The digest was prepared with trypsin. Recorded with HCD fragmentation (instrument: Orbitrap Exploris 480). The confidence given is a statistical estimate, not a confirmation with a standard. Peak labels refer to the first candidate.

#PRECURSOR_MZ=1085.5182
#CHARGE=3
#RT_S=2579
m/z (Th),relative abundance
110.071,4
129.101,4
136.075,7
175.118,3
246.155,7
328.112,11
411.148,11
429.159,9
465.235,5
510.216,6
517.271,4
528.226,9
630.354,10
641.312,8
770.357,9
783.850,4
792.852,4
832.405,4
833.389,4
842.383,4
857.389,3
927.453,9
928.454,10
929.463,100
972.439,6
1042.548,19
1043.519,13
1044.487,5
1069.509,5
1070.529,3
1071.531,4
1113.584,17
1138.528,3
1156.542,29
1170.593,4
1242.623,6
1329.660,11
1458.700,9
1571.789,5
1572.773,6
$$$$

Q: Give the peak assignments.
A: y1 (175.118), y2 (246.155), y5 (517.271), y6 (630.354), y8 (832.405), y9 (929.463), y9^2+ (465.235), y10 (1042.548), y11 (1113.584), y12 (1242.623), y13 (1329.660), y14 (1458.700), y15 (1571.789), b8 (770.357), b9 (857.389), b12 (1156.542), b16^2+ (792.852), b17^2+ (842.383), b12-H2O (1138.528), b16-H2O^2+ (783.850), internal-PDD (328.112), internal-PDDT (429.159), internal-PDDTV (528.226), internal-PDDTVI (641.312)

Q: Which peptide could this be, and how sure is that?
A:
* SPGKAEAESDALPDDTVIESEALPSDIAAEAR (firm)